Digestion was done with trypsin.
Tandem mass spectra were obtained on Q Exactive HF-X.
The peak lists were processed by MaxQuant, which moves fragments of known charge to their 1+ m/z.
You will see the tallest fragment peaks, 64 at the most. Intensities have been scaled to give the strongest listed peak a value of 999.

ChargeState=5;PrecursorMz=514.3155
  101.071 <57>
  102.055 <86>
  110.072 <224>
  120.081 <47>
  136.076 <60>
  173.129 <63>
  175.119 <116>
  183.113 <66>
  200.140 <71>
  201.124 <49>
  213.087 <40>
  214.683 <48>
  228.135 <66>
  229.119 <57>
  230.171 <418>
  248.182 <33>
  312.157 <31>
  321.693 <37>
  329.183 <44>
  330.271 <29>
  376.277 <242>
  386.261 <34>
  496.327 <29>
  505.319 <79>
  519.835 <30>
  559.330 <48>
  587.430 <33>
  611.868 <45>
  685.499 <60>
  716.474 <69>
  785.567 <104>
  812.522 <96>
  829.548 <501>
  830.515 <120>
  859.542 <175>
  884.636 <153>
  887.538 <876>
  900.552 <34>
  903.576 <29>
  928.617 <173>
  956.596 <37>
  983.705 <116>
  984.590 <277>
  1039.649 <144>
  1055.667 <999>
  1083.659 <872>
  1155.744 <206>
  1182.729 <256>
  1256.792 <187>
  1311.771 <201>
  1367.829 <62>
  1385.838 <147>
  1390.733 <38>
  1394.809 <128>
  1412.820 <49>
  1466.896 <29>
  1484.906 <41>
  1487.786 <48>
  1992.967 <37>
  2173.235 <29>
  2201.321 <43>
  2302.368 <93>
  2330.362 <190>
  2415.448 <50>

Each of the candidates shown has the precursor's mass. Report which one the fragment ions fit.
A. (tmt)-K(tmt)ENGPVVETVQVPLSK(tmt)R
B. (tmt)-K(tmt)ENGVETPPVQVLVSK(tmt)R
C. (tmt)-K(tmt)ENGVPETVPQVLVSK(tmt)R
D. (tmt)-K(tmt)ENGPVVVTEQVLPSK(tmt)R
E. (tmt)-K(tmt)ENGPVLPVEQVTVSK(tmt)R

A = (tmt)-K(tmt)ENGPVVETVQVPLSK(tmt)R. Match counts for b and y ions: 16 for A, 5 for B, 9 for C, 12 for D and 8 for E.

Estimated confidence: almost certain
Labelled peaks: y1 (175.119), y5 (829.548), y6 (928.617), y8 (1155.744), y9 (1256.792), y10 (1385.838), y11 (1484.906), b1 (587.430), b2 (716.474), b3 (830.515), b4 (887.538), b5 (984.590), b6 (1083.659), b7 (1182.729), b8 (1311.771), b9 (1412.820), y5-NH3 (812.522), y7-NH3 (1039.649), y7-H2O^2+ (519.835), y10-H2O (1367.829), y11-H2O (1466.896), b9-H2O (1394.809), a4 (859.542), a5 (956.596), a6 (1055.667), internal TV-CO (173.129), internal TV-H2O (183.113), internal VQ-CO (200.140), internal TV (201.124), internal VQ (228.135), internal VE (229.119), internal TVQ (329.183), immonium Q (101.071), immonium E (102.055), cleaved tag (230.171)